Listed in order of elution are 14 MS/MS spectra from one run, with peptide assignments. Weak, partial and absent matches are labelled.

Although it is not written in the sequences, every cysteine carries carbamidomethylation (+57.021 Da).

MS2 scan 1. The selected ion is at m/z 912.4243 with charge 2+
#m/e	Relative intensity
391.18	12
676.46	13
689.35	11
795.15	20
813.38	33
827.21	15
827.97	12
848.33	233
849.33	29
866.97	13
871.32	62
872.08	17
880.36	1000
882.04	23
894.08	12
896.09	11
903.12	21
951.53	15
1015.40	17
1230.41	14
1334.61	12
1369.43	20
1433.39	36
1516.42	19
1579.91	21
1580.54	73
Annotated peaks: y3 = 391.18; y7 = 813.38; b13 = 1433.39; b14 = 1580.54
Peptide call: AVMEM[Dioxidation]SQTTHSVVM[Oxidation]PK
How sure: 20%
Could also be: AVM[Dioxidation]EMSQTTHSVVM[Oxidation]PK (confidence 20%); other (confidence 60%)
These differ only in where the modification sits.

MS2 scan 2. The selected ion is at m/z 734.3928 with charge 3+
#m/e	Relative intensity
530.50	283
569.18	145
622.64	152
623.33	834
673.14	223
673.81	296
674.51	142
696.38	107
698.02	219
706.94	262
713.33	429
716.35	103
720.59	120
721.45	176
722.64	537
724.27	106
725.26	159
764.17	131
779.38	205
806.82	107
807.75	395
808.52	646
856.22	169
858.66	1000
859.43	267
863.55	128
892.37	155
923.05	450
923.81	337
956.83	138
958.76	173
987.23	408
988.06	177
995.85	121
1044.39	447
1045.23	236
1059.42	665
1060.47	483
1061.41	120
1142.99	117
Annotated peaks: y7 = 764.17; y8 = 863.55; y10 = 1059.42; y10++ = 530.50; y12++ = 623.33; y13++ = 673.81; y15++ = 779.38; y16++ = 807.75; y17++ = 858.66; y18++ = 923.05; y19++ = 958.76; y20++ = 987.23; y21++ = 1044.39; b6-H2O = 569.18; b8-H2O = 725.26; y10 iso1 = 1060.47
Peptide call: LN[Deamidated]GAETGVLTGKPVVM[Oxidation]NGSLAR
How sure: 90%
Precursor mass error: +2.0 ppm | Backbone bonds with an ion: 12 of 21 | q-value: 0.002

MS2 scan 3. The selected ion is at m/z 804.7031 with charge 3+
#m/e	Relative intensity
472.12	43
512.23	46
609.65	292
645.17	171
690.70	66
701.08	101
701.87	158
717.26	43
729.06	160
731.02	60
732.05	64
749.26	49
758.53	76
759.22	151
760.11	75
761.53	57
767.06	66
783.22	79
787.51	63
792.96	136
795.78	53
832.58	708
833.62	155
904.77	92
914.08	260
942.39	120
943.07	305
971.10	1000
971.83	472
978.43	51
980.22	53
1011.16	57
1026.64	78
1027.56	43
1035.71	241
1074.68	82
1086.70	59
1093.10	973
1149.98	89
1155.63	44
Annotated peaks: y11++ = 645.17; y13++ = 759.22; y14++ = 832.58; y15++ = 914.08; y16++ = 942.39; y17++ = 971.10; y18++ = 1035.71; y19++ = 1093.10; y19+++ = 729.06; y20++ = 1149.98; b4 = 472.12; b7 = 749.26; y5-NH3 = 717.26; y18-H2O++ = 1026.64; b5-NH3 = 512.23; y10++ or y15+++ = 609.65
Peptide call: LNDQ[Deamidated]GGYFDLAPTDLGENCRR
How sure: 55%
Could also be: LNDQGGYFDLAPTDLGEN[Deamidated]CRR (confidence 35%)
These differ only in where the modification sits.

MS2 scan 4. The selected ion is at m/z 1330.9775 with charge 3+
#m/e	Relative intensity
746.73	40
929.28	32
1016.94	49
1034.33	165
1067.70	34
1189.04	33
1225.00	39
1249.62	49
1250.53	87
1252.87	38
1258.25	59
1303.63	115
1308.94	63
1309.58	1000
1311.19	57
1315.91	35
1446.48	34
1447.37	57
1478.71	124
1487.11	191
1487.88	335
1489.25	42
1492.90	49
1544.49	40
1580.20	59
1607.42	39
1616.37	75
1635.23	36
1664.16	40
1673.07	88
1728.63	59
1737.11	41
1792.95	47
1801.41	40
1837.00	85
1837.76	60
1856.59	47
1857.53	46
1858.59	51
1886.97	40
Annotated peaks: y10 = 1034.33; y12 = 1250.53; y14++ = 746.73; y15 = 1607.42; y22++ = 1252.87; y27++ = 1487.11; y28++ = 1544.49; y29++ = 1580.20; y31++ = 1673.07; y33++ = 1801.41; y34++ = 1837.00; y34+++ = 1225.00; b18 = 1856.59; b23++ = 1249.62; b27++ = 1478.71; b30++ = 1635.23
Peptide call: M[Oxidation]AVAEQNAADGLLGKEIEYISYDNKSEPSESTSVATR picked at isotope +1
How sure: 90%
Backbone bonds with an ion: 13 of 36

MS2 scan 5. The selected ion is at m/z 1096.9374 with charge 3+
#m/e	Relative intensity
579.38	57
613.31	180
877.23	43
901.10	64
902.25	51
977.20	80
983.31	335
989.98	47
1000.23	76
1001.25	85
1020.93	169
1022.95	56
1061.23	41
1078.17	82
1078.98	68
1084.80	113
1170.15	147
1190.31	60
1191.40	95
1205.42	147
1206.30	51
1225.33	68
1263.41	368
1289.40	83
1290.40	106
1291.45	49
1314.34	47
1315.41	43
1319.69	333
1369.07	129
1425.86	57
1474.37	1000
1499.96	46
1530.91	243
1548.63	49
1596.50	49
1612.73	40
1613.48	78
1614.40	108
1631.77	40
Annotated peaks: y10++ = 613.31; y16++ = 977.20; y20++ = 1170.15; y21++ = 1205.42; y22++ = 1263.41; y23++ = 1319.69; y24++ = 1369.07; y25++ = 1425.86; y26++ = 1474.37; y26+++ = 983.31; y27++ = 1530.91; y27+++ = 1020.93; b17-H2O++ = 901.10; b19-H2O++ = 1022.95
Peptide call: QVLPIVIDAGTNNEQLLEDPLYLGNKHKR picked at isotope +1
How sure: 85%
Could also be: other (confidence 15%)
Backbone bonds with an ion: 10 of 28 | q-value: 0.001

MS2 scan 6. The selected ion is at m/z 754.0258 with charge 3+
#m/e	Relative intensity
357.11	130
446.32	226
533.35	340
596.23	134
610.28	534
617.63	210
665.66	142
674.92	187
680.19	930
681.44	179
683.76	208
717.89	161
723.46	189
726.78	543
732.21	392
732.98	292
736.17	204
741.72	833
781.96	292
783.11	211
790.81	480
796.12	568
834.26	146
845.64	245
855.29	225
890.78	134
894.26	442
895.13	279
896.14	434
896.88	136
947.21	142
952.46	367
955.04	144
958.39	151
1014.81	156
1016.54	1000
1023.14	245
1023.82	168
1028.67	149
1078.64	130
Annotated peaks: y4 = 446.32; y5 = 533.35; y6 = 680.19; y8 = 894.26; y11++ = 617.63; y14++ = 845.64; y16++ = 958.39; b11++ = 683.76; b12++ = 741.72; b13++ = 790.81; b17++ = 1014.81; b10-H2O++ = 610.28; b12-H2O++ = 732.21; b14-H2O++ = 855.29; y8 iso1 = 895.13
Peptide call: QTDKPFM[Oxidation]M[Dioxidation]PIEDVFSITGR
How sure: 80%
Could also be: other (confidence 20%)

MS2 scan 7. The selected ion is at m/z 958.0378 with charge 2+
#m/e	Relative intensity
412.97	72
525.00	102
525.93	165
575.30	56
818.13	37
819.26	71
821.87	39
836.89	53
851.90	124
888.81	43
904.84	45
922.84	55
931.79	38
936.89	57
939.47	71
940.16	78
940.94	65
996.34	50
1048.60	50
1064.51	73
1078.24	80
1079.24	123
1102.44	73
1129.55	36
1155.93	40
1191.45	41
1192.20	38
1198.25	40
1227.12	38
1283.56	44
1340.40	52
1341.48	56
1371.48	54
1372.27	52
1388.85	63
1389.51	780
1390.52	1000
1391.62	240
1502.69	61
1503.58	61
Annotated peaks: y5 = 575.30; y9 = 1078.24; y10 = 1191.45; y12 = 1389.51; y13 = 1502.69; y15++ = 851.90; b4 = 412.97; b5 = 525.93; b12 = 1340.40; y12-H2O = 1371.48; b8-H2O = 819.26; y13 iso1 = 1503.58
Peptide call: IVQ[Deamidated]ALPTINYLIENNAK
How sure: 35%
Could also be: IVQALPTIN[Deamidated]YLIENNAK (confidence 20%); IVQALPTINYLIENNAK picked at isotope +1 (confidence 10%); other (confidence 35%)

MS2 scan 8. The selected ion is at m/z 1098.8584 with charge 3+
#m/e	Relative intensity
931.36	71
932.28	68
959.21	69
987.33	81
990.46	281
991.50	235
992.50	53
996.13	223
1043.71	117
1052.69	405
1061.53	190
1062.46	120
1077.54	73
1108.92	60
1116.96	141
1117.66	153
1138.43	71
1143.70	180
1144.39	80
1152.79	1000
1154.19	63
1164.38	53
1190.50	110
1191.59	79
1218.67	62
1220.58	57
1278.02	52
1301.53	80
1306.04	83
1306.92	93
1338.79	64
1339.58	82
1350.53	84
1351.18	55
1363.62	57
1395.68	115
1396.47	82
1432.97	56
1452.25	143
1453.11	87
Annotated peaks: y8 = 990.46; y9 = 1061.53; y10 = 1190.50; b16++ = 931.36; b17++ = 996.13; b18++ = 1052.69; b19++ = 1116.96; b20++ = 1152.79; b23++ = 1339.58; b24++ = 1395.68; b25++ = 1452.25; y9 iso1 = 1062.46; y10 iso1 = 1191.59
Peptide call: GYLSQYM[Oxidation]VTNNDKMEAELEAPYILITDR picked at isotope +1
How sure: 45%
Could also be: GYLSQYM[Oxidation]VTNN[Deamidated]DKMEAELEAPYILITDR (confidence 10%); GYLSQYM[Oxidation]VTN[Deamidated]NDKMEAELEAPYILITDR (confidence 10%); other (confidence 35%)

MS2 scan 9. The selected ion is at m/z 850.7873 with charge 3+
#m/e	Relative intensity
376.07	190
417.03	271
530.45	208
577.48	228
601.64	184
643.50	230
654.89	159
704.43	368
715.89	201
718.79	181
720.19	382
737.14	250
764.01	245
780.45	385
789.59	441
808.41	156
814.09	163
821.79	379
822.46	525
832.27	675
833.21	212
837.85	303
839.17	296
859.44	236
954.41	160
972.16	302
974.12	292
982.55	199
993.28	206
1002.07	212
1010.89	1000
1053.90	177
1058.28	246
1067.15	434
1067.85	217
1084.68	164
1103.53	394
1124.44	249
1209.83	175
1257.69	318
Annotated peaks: y4 = 417.03; y5 = 530.45; y6 = 643.50; y8 = 859.44; y10 = 1103.53; y21++ = 1084.68; b16++ = 789.59; b20++ = 1010.89; b21++ = 1067.85; b22++ = 1124.44; b20-H2O++ = 1002.07; b19++ or y9-H2O = 954.41
Peptide call: LIGVTGTN[Deamidated]GKTTTTTMITDLLNAGR
How sure: 65%
Could also be: other (confidence 35%)

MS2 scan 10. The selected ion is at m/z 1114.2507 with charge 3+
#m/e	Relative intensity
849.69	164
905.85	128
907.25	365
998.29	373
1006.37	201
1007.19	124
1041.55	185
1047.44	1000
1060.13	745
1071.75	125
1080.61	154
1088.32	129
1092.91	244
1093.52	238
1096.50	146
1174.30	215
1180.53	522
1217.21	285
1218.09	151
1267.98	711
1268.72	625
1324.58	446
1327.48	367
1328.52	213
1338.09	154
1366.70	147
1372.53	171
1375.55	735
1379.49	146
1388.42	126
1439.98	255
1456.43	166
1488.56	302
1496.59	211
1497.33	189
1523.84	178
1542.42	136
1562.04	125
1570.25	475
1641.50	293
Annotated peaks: y8 = 907.25; y9 = 1006.37; y10 = 1093.52; y11 = 1180.53; y12 = 1327.48; y13 = 1456.43; y15++ = 849.69; y21++ = 1174.30; y23++ = 1267.98; y24++ = 1324.58; y25++ = 1375.55; y26++ = 1439.98; y27++ = 1496.59; y28++ = 1570.25; y28+++ = 1047.44; b12 = 1372.53; b14 = 1542.42; b15 = 1641.50; b19++ = 1080.61; b22++ = 1217.21; b24++ = 1338.09; b25++ = 1388.42; b27++ = 1488.56; b28++ = 1523.84; b10-H2O = 1088.32; b25-H2O++ = 1379.49; y12 iso1 = 1328.52
Peptide call: SIFNETLTSLHEGLVNKEFSSVELTQAAFK picked at isotope +1
How sure: 99%
Backbone bonds with an ion: 20 of 29 | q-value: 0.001

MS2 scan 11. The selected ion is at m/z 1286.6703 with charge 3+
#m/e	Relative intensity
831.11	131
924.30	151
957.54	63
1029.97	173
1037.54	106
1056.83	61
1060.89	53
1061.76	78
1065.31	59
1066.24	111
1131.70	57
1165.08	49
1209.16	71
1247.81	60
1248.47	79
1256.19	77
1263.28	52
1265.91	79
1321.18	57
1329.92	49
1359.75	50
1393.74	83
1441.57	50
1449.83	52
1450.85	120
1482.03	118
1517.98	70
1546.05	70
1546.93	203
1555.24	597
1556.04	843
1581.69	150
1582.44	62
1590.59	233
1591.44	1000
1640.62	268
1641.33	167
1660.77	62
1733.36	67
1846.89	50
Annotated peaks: y10 = 957.54; y16 = 1660.77; y16++ = 831.11; y18 = 1846.89; y18++ = 924.30; y20++ = 1029.97; y23++ = 1165.08; y27++ = 1393.74; y30++ = 1555.24; y30+++ = 1037.54; y31++ = 1590.59; y32++ = 1640.62; y33+++ = 1131.70; y25-H2O++ = 1256.19; b15-H2O or y31-H2O++ = 1581.69
Peptide call: DAYDLVAPILEQISAKAPDGEPCVAYIGKGGAGHFVK picked at isotope +1
How sure: 85%
Could also be: other (confidence 15%)
Backbone bonds with an ion: 10 of 36

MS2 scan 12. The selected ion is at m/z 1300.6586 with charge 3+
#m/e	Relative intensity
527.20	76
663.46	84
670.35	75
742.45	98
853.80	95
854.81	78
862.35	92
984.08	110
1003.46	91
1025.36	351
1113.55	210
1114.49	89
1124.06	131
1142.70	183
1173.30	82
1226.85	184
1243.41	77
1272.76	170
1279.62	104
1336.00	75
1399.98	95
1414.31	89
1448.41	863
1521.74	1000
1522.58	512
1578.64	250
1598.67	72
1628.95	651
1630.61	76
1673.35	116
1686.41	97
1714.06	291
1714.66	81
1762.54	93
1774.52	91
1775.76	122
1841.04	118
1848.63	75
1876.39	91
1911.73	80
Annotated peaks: y9 = 1025.36; y11 = 1243.41; y13 = 1414.31; y15 = 1598.67; y21++ = 1113.55; y21+++ = 742.45; y23++ = 1226.85; y27++ = 1399.98; y28++ = 1448.41; y29++ = 1521.74; y30++ = 1578.64; y31++ = 1628.95; y32+++ = 1124.06; y33++ = 1714.06; y33+++ = 1142.70; b10 = 1003.46; b18 = 1774.52; b36++ = 1841.04; b37++ = 1876.39; b35-NH3++ or b35-H2O++ = 1775.76
Peptide call: GLDDAGITIM[Oxidation]PFGAANITPDLTVIAGNAFPDSHEEIAK picked at isotope +2
How sure: 90%
Backbone bonds with an ion: 16 of 37

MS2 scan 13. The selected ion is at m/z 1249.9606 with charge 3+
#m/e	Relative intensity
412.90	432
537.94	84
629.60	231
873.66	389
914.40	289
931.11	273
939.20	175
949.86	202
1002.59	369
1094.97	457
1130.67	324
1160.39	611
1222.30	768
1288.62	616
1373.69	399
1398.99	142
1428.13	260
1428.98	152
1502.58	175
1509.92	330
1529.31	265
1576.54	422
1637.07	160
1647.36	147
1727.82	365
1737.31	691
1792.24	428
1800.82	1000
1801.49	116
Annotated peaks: y5 = 629.60; y8 = 914.40; b16++ = 939.20; b20++ = 1160.39; b24++ = 1373.69; b27++ = 1502.58; b31++ = 1737.31; b32++ = 1800.82; b31-H2O++ = 1727.82
Peptide call: IEEEVAELDDEEKAEFLSELGIEQSGLDQLIQK picked at isotope +1
How sure: 70%
Could also be: IEEEVAELDDEEKAEFLSELGIEQSGLDQ[Deamidated]LIQK (confidence 15%); other (confidence 15%)
The extra dalton could be deamidation or an isotope peak.

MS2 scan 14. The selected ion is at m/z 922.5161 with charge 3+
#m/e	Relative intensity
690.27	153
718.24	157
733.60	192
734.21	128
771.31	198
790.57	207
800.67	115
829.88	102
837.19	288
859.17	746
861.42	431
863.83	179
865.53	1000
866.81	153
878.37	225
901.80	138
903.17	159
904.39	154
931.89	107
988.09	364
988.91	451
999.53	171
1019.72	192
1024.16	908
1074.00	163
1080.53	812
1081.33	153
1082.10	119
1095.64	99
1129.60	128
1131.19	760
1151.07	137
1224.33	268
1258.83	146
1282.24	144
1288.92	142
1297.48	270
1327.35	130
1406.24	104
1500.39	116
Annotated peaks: y17++ = 931.89; y18++ = 988.91; y19++ = 1024.16; y20++ = 1080.53; y21++ = 1131.19; y23++ = 1224.33; y24+++ = 865.53; b7 = 718.24; y24-H2O++ = 1288.92; b8-H2O = 771.31; b15-H2O++ = 733.60
Peptide call: AVFGETIANPALSVLDIEKWAAIAHK picked at isotope +1
How sure: 90%
Backbone bonds with an ion: 7 of 25 | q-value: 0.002

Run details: The origin of the sample is Trichococcus patagoniensis. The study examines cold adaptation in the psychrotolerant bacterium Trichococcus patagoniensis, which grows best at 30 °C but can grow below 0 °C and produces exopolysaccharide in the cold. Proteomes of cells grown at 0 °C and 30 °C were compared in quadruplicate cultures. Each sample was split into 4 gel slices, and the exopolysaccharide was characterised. Proteins were digested with trypsin. Instrument: LTQ Orbitrap; fragmentation: CID. Fragment masses are of low resolution, good to about 0.5 m/z.